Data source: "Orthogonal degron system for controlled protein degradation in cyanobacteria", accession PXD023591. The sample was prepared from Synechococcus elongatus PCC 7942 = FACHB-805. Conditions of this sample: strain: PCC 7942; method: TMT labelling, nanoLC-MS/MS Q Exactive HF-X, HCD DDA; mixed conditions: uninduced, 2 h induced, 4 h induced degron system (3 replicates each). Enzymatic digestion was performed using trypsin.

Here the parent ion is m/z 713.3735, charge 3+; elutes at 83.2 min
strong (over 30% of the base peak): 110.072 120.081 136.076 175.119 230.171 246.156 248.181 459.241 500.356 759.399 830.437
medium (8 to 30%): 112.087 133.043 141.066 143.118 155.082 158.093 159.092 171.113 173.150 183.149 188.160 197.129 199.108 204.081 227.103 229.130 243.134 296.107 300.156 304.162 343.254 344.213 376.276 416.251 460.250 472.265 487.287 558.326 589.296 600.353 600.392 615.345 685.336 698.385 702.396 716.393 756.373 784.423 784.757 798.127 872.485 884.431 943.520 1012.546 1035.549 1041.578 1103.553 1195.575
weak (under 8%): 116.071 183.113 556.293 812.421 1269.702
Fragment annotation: y1+ +R (175.119), y2+ +A (246.156), y4+ +VD (460.250), y5+ +E (589.296), y7+ +GL (759.399), y8+ +L (872.485), y9+ +Y (1035.549), y10+ +C[Carbamidomethyl] (1195.575), b1+ +[TMT6plex]-W (416.251), b2+ +A (487.287), b3+ +A (558.326), b4+ +G (615.345), b5+ +T (716.393), b6+ +N (830.437), b7+ +L (943.520), b8+ +C[Carbamidomethyl] (1103.553), y1-NH3+ (158.093), y2-NH3+ (229.130), b5-H2O+ (698.385), b6-H2O+ (812.421), int. LG-CO (143.118), int. LG (171.113), int. LE (243.134), int. GLE (300.156), R-NH3 immonium (112.087), C(cam) immonium (133.043), Y immonium (136.076), W immonium (159.092), tag ion (230.171)
Interpretation: [TMT6plex]-WAAGTNLC[Carbamidomethyl]YLGLEVDAR, 0.99
Chemical formula: C92[13C]4H149N24[15N]O28S; Bonds covered: 14 of 16; Source protein: N-acetyl-gamma-glutamyl-phosphate reductase (argC, Q31NA6); Protein positions: 292-308; Protein's organism: Synechococcus elongatus; Residues whose order the peaks leave open: G11-L12, V14-D15